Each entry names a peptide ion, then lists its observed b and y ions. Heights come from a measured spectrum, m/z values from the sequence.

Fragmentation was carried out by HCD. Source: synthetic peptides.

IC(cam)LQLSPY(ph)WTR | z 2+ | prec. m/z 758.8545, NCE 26
> 889.360 1.00 y_6
> 802.328 0.56 y_5
> 274.122 0.49 b_2
> 1002.444 0.43 y_7
> 1243.587 0.35 y_9
> 515.265 0.29 b_4
> 387.206 0.18 b_3
> 628.349 0.16 b_5
> 702.312 0.10 y_10 2+
> 1130.503 0.07 y_8
> 622.297 0.06 y_9 2+
> 715.381 0.05 b_6
> 175.119 0.03 y_1
> 276.167 0.03 y_2
> 401.668 0.02 y_5 2+
> 462.246 0.02 y_3
> 565.755 0.02 y_8 2+
> 705.276 0.02 y_4

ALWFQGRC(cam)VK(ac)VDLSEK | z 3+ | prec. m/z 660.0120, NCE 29
> 804.414 1.00 y_13 2+
> 897.454 0.88 y_14 2+
> 730.880 0.59 y_12 2+
> 666.851 0.35 y_11 2+
> 185.128 0.11 b_2
> 476.271 0.11 y_4
> 371.208 0.09 b_3
> 690.367 0.09 y_6
> 591.298 0.08 y_5
> 860.472 0.08 y_7
> 147.113 0.06 y_1
> 363.187 0.06 y_3
> 276.155 0.03 y_2
> 518.276 0.02 b_4
> 638.340 0.02 y_10 2+
> 953.996 0.02 y_15 2+
> 1119.571 0.02 y_9
> 1332.694 0.02 y_11
> 560.289 0.01 y_9 2+
> 859.457 0.01 b_7
> 959.541 0.01 y_8

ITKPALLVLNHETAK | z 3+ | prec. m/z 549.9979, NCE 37
> 812.426 1.00 y_7
> 911.495 0.72 y_8
> 699.342 0.66 y_6
> 653.380 0.55 y_12 2+
> 585.299 0.46 y_5
> 1024.579 0.46 y_9
> 215.139 0.42 b_2
> 147.113 0.35 y_1
> 624.408 0.31 b_6
> 448.240 0.30 y_4
> 319.198 0.27 y_3
> 737.492 0.20 b_7
> 1137.663 0.20 y_10
> 218.150 0.15 y_2
> 456.251 0.15 y_8 2+
> 1305.753 0.15 y_12
> 604.854 0.14 y_11 2+
> 717.427 0.14 y_13 2+
> 406.717 0.12 y_7 2+
> 569.335 0.12 y_10 2+
> 1208.700 0.12 y_11
> 350.175 0.08 y_6 2+
> 511.324 0.08 b_5
> 293.153 0.07 y_5 2+
> 512.793 0.07 y_9 2+
> 836.560 0.07 b_8
> 343.234 0.04 b_3
> 532.347 0.04 b_10 2+
> 312.708 0.03 b_6 2+
> 369.250 0.03 b_7 2+

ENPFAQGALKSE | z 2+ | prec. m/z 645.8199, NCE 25
> 524.277 1.00 y_10 2+
> 1047.547 0.25 y_10
> 604.330 0.21 y_6
> 244.093 0.19 b_2
> 235.092 0.17 y_2
> 363.187 0.16 y_3
> 803.426 0.16 y_8
> 732.389 0.10 y_7
> 476.271 0.06 y_4
> 950.494 0.05 y_9
> 148.060 0.04 y_1
> 559.251 0.04 b_5
> 928.452 0.04 b_9
> 488.214 0.03 b_4
> 547.309 0.03 y_5
> 572.293 0.03 b_11 2+
> 581.299 0.03 y_11 2+
> 687.310 0.03 b_6
> 815.368 0.03 b_8
> 341.146 0.02 b_3

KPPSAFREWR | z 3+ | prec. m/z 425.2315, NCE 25
> 573.296 1.00 y_9 2+
> 524.770 0.62 y_8 2+
> 361.198 0.08 y_2
> 226.155 0.03 b_2
> 175.119 0.02 y_1
> 476.243 0.02 y_7 2+

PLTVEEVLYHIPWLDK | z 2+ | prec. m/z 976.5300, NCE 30
> 658.356 1.00 y_5
> 312.192 0.28 b_3
> 211.144 0.24 b_2
> 669.345 0.19 b_6
> 1071.562 0.19 y_8
> 1294.704 0.19 b_11
> 1181.620 0.18 b_10
> 375.224 0.16 y_3
> 768.414 0.16 b_7
> 771.440 0.16 y_6
> 871.462 0.16 y_14 2+
> 908.499 0.16 y_7
> 1184.646 0.15 y_9
> 262.140 0.12 y_2
> 1541.800 0.12 y_12
> 540.303 0.10 b_5
> 881.498 0.09 b_8
> 1044.561 0.09 b_9
> 1283.715 0.09 y_10
> 1412.757 0.09 y_11
> 411.260 0.07 b_4
> 147.113 0.06 y_1
> 561.303 0.06 y_4
> 591.314 0.04 b_10 2+
> 903.477 0.04 b_15 2+
> 928.004 0.04 y_15 2+
> 820.938 0.03 y_13 2+
> 1640.868 0.03 y_13
> 1741.916 0.03 y_14
> 647.856 0.01 b_11 2+
> 789.422 0.01 b_13 2+
> 1577.836 0.01 b_13

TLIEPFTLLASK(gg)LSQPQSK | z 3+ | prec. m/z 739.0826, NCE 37
> 459.256 1.00 y_4
> 215.139 0.90 b_2
> 1187.638 0.31 y_10
> 674.347 0.28 y_6
> 1116.601 0.24 y_9
> 787.431 0.22 y_7
> 1300.722 0.22 y_11
> 234.145 0.13 y_2
> 328.223 0.13 b_3
> 1029.569 0.08 y_8
> 1413.806 0.07 y_12
> 701.387 0.06 b_6
> 362.203 0.05 y_3
> 587.315 0.05 y_5
> 1514.854 0.04 y_13
> 147.113 0.03 y_1
> 457.266 0.03 b_4
> 554.318 0.03 b_5
> 879.991 0.03 y_15 2+
> 515.288 0.02 y_8 2+
> 594.323 0.02 y_10 2+
> 650.865 0.02 y_11 2+
> 915.519 0.02 b_8
> 558.804 0.01 y_9 2+

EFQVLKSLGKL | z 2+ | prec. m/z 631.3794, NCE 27
> 405.177 1.00 b_3
> 758.513 1.00 y_7
> 857.582 1.00 y_8
> 645.429 0.80 y_6
> 493.324 0.60 y_9 2+
> 517.334 0.60 y_5
> 565.832 0.60 b_10 2+
> 277.118 0.40 b_2
> 317.218 0.40 y_3
> 504.245 0.40 b_4
> 566.858 0.40 y_10 2+
> 985.640 0.40 y_9
> 260.197 0.20 y_2
> 617.329 0.20 b_5

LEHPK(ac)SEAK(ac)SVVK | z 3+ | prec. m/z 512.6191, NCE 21
> 578.832 1.00 y_10 2+
> 673.424 0.88 y_6
> 647.351 0.66 b_5
> 432.217 0.64 b_7 2+
> 602.387 0.64 y_5
> 711.883 0.47 y_12 2+
> 432.282 0.45 y_4
> 380.193 0.42 b_3
> 324.179 0.37 b_5 2+
> 467.735 0.37 b_8 2+
> 337.216 0.30 y_6 2+
> 367.695 0.30 b_6 2+
> 863.426 0.30 b_7
> 889.499 0.25 y_8
> 802.467 0.24 y_7
> 147.113 0.20 y_1
> 552.788 0.15 b_9 2+
> 246.181 0.14 y_2
> 596.304 0.14 b_10 2+
> 734.383 0.14 b_6
> 445.253 0.13 y_8 2+
> 695.372 0.13 b_12 2+
> 243.134 0.09 b_2
> 301.697 0.09 y_5 2+
> 645.838 0.08 b_11 2+
> 934.463 0.08 b_8
> 401.737 0.07 y_7 2+
> 345.250 0.03 y_3

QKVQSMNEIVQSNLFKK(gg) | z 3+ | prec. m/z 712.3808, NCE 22
> 850.478 1.00 y_6
> 978.537 0.90 y_7
> 536.319 0.54 y_3
> 1077.605 0.48 y_8
> 473.227 0.47 b_8 2+
> 529.769 0.47 b_9 2+
> 763.446 0.46 y_5
> 945.446 0.34 b_8
> 539.306 0.32 y_8 2+
> 1058.530 0.32 b_9
> 389.251 0.31 y_2
> 649.403 0.31 y_4
> 579.303 0.30 b_10 2+
> 261.156 0.29 y_1
> 489.772 0.29 y_7 2+
> 939.991 0.21 y_15 2+
> 1157.598 0.19 b_10
> 643.332 0.18 b_11 2+
> 686.848 0.18 b_12 2+
> 800.412 0.18 b_14 2+
> 743.870 0.14 b_13 2+
> 937.993 0.13 b_16 2+
> 826.427 0.11 y_13 2+
> 356.229 0.10 b_3
> 484.288 0.08 b_4
> 595.848 0.08 y_9 2+
> 873.946 0.08 b_15 2+
> 890.457 0.08 y_14 2+
> 717.391 0.07 y_11 2+
> 257.161 0.05 b_2
> 425.743 0.05 y_6 2+
> 702.360 0.05 b_6
> 782.911 0.05 y_12 2+
> 816.403 0.05 b_7
> 1190.689 0.04 y_9
> 1285.657 0.03 b_11
> 408.705 0.02 b_7 2+